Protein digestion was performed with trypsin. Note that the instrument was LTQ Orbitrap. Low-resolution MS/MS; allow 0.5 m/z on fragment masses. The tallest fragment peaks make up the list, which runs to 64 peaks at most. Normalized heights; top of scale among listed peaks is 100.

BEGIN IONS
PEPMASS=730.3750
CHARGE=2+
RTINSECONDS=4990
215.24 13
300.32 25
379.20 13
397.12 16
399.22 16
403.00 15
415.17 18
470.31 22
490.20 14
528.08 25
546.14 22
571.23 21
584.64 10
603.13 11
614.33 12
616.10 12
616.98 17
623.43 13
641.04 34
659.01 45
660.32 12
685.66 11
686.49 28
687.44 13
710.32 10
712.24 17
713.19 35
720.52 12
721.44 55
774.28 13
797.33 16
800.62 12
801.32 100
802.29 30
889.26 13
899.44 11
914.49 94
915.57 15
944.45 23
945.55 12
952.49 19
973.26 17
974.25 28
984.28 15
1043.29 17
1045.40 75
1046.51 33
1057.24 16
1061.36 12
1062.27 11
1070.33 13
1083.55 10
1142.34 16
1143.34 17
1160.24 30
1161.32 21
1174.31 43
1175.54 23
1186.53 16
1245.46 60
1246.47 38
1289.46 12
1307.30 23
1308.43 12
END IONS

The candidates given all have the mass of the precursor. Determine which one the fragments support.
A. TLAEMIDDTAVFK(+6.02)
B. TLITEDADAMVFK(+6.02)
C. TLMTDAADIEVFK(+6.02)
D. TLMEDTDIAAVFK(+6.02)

Option A, TLAEMIDDTAVFK(+6.02).

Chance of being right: 0.99
Fragment matches: 300.32 -> y2, 399.22 -> y3, 470.31 -> y4, 571.23 -> y5, 686.49 -> y6, 801.32 -> y7, 914.49 -> y8, 1045.40 -> y9, 1174.31 -> y10, 1245.46 -> y11, 623.43 -> y11++, 215.24 -> b2, 415.17 -> b4, 546.14 -> b5, 659.01 -> b6, 774.28 -> b7, 889.26 -> b8, 1061.36 -> b10, 1160.24 -> b11, 397.12 -> b4-H2O, 528.08 -> b5-H2O, 1043.29 -> b10-H2O, 1142.34 -> b11-H2O, 1289.46 -> b12-H2O, 721.44 -> precursor-H2O++, 687.44 -> y6 isotope, 802.29 -> y7 isotope, 915.57 -> y8 isotope, 1046.51 -> y9 isotope, 1161.32 -> b11 isotope, 1246.47 -> y11 isotope